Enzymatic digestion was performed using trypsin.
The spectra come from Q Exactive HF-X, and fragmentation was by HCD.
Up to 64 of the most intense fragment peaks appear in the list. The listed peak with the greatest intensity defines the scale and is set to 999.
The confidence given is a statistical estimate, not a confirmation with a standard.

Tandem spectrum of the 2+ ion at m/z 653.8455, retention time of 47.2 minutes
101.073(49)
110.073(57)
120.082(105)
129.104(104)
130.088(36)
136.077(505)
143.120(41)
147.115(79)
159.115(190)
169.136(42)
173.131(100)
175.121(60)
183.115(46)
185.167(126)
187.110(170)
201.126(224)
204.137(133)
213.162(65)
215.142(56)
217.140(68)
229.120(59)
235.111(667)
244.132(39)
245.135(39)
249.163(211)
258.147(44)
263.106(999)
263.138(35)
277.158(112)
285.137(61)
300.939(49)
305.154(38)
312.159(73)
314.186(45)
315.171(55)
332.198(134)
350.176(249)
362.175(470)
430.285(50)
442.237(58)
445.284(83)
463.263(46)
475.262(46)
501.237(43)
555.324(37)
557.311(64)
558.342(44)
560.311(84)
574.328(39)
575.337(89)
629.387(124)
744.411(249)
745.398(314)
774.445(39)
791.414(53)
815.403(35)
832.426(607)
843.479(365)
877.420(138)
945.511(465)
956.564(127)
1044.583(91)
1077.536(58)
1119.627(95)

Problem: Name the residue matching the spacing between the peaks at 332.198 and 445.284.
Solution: The interval measures 113.086 and matches leucine or isoleucine (L/I), residue mass 113.084.

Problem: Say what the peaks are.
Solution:
ion	m/z
Q immonium	101.073
F immonium	120.082
y1-H2O	129.104
y1-NH3	130.088
y1	147.115
int LS-CO	173.131
int LS-H2O	183.115
int VL-CO	185.167
y2-NH3	187.110
int LS	201.126
y2	204.137
int VL	213.162
int DL	229.120
a2	235.111
int LSG	258.147
b2	263.106
y3-H2O	314.186
y3-NH3	315.171
y3	332.198
b3	362.175
y4	445.284
b4	475.262
y5	560.311
y7	745.398
y8-NH3	815.403
y8	832.426
y9	945.511
y10	1044.583

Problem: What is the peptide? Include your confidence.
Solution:
* DFVLSGQDLQGK (99%)
Probably mixed in: SVYIVDAQGVVR, charge 2, m/z 653.37; its peaks: y1 175.121, b3 350.176, y4 430.285, b4 463.263, y5 558.342, y7 744.411, y8 843.479, y9 956.564, y10 1119.627